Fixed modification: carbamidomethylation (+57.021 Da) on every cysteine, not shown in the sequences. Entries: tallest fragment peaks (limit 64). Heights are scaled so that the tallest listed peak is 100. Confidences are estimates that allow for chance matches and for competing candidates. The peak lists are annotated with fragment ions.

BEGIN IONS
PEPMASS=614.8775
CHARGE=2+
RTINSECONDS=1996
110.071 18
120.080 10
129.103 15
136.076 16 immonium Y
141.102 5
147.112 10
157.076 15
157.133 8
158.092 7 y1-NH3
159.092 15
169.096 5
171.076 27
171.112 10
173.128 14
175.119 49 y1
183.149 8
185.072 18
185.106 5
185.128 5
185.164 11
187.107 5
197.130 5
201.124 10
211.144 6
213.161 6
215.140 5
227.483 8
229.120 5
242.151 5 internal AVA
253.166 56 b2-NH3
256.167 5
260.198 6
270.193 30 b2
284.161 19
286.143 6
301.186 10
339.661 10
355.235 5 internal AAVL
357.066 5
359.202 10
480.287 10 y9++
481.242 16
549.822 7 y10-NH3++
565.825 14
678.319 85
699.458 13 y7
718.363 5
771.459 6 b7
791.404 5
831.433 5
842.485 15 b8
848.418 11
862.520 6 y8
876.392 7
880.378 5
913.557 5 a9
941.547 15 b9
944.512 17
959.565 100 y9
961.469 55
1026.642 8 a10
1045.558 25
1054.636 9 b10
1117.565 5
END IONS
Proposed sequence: IRPYAVAAVLR (0.99)
Formula: C57H97N17O13
Matched intensity: 39%
Backbone bonds with an ion: 7 of 10
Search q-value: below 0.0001
Protein match: Phenylalanine--tRNA ligase beta subunit (FARSB, A0AAA9SPL5)
Position in protein: 117-127
Taxon: Bos taurus
Measured neutral mass: 1227.740 Da
Residues whose order the peaks leave open: I1-R2, A5-A7

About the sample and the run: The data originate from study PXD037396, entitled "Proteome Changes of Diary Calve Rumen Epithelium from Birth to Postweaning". The origin of the sample is Bos taurus. Sample details: strain: Holstein; material: rumen epithelium. Protease: trypsin. Mass spectrometer: Q Exactive HF. Fragmentation method: HCD.